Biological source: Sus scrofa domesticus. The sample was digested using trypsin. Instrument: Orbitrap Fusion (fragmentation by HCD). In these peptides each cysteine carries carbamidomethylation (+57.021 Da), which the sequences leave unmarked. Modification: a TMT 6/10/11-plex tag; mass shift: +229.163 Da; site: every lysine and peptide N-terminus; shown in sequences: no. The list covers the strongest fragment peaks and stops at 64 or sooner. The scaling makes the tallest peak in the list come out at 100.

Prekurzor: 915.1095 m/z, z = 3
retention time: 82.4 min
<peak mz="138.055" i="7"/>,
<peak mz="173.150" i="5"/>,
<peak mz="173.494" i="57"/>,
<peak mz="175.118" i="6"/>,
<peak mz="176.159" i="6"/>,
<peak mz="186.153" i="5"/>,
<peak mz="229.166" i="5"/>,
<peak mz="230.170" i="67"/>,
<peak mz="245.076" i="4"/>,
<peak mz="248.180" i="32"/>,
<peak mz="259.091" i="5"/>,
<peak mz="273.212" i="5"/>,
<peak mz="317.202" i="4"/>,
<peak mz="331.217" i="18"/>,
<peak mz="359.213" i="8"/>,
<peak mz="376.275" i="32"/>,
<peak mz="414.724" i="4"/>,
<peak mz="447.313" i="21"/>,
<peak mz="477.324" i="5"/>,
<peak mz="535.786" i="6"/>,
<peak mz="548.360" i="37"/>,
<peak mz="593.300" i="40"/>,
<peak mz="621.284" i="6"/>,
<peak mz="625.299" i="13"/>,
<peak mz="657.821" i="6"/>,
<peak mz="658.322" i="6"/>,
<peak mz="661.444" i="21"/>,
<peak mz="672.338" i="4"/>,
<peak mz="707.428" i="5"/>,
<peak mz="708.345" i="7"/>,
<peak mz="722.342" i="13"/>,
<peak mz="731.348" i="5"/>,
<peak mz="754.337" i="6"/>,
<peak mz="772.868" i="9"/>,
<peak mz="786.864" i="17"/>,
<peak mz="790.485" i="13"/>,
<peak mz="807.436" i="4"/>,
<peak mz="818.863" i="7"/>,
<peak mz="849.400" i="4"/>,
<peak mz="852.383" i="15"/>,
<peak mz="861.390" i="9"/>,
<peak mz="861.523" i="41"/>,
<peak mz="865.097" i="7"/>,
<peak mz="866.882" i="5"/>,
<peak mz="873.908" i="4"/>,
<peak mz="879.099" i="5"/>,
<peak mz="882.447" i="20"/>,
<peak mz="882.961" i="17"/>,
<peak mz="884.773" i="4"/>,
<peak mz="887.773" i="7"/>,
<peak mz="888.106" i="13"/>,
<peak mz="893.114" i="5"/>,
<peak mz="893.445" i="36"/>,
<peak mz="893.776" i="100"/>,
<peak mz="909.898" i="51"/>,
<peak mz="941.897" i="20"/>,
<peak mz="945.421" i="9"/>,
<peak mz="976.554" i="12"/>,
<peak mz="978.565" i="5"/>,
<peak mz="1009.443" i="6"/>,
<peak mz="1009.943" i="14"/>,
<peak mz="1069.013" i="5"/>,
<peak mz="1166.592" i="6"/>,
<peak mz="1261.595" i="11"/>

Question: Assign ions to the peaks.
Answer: y1 +K at 376.275; y2 +A at 447.313; y3 +T at 548.360; y4 +L at 661.444; y5 +E at 790.485; y6 +A at 861.523; y7 +N[+0.9840] at 976.554; y16++ at 1069.013; b1 +E at 359.213; b8++ at 625.299; b10++ +EE at 754.337; b11++ +E at 818.863; b13++ +MN[+0.9840] at 941.897; y13-NH3++ at 861.390; b4-CH4SO at 672.338; a1 at 331.217; precursor-CH4SO+++ at 893.776; tag ion at 230.170

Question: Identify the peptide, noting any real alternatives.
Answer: EM[+15.9949]TERLEDEEEMN[+0.9840]AELTAK, probability 0.98

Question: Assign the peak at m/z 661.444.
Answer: m/z 661.444 is y4: the last 4 residues (LTAK), charge 1+.

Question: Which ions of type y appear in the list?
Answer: y1, y2, y3, y4, y5, y6, y7 and y16.